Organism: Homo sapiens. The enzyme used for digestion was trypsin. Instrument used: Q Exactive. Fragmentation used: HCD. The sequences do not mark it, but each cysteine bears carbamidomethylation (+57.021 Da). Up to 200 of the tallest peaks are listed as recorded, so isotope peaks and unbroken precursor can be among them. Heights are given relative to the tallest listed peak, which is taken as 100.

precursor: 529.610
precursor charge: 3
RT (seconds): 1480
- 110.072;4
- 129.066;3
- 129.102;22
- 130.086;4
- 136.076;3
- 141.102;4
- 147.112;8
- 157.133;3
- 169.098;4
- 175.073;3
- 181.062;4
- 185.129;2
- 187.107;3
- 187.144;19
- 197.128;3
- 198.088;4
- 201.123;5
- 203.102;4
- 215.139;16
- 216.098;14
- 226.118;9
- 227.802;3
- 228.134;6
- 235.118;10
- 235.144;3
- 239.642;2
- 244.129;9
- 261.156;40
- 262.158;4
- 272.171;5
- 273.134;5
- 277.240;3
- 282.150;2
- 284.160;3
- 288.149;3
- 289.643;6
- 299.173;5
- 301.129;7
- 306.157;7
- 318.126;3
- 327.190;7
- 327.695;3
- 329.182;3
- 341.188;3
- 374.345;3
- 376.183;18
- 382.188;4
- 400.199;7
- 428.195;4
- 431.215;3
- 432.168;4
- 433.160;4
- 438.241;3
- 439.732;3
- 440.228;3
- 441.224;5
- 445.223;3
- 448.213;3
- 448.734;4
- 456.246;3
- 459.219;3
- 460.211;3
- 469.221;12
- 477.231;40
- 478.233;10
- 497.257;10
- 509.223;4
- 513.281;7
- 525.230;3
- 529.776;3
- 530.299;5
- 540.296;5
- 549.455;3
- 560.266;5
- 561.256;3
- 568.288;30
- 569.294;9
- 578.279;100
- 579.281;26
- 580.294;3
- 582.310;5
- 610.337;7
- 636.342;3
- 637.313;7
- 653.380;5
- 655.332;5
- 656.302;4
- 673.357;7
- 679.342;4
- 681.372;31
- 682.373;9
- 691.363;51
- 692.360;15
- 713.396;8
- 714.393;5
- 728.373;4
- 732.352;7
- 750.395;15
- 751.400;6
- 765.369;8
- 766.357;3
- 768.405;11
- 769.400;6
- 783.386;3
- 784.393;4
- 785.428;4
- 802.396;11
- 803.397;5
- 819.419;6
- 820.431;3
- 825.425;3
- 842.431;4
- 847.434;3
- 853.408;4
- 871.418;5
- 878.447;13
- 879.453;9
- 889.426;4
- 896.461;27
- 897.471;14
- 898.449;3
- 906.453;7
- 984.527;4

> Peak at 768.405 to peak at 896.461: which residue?
The residue matching the gap of 128.056 is glutamine (Q), residue mass 128.059.

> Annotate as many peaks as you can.
110.072	H immonium
129.102	y1-H2O
130.086	y1-NH3
136.076	Y immonium
141.102	a2
147.112	y1
169.098	b2
187.144	internal-LT-CO
197.128	internal-LT-H2O
198.088	internal-SQ-H2O
201.123	internal-LS
203.102	internal-TT
215.139	internal-LT
216.098	internal-SQ
235.118	internal-PH
244.129	y2-NH3
261.156	y2
262.158	y2 isotope
273.134	internal-HY-CO
288.149	b3-H2O
289.643	y5++
301.129	internal-HY
306.157	b3
329.182	internal-LSQ
341.188	b6++
376.183	y3
400.199	internal-HYV
431.215	internal-LTTD
439.732	b8-H2O++
441.224	a4
448.734	b8++
459.219	y4-H2O
469.221	b4
477.231	y4
478.233	y4 isotope
513.281	internal-HYVL
540.296	a5
560.266	y5-H2O
561.256	y5-NH3
568.288	b5
569.294	b5 isotope
578.279	y5
579.281	y5 isotope
610.337	internal-PHYVL
653.380	a6
655.332	b12-NH3++
673.357	y6-H2O
681.372	b6
682.373	b6 isotope
691.363	y6
692.360	y6 isotope
750.395	b7-H2O
751.400	b7-H2O isotope
768.405	b7
802.396	y7-NH3
803.397	y7-NH3 isotope
819.419	y7
878.447	b8-H2O
879.453	b8-H2O isotope
889.426	y8-NH3
896.461	b8
897.471	b8 isotope
906.453	y8

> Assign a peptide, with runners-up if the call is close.
APHYVLSQLTTDNK, 0.99

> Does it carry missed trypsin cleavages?
No missed sites.

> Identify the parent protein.
Nuclear factor of activated T-cells 5 (NFAT5, O94916), residues 232 to 245.

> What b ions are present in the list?
b2, b3, b4, b5, b6, b7 and b8.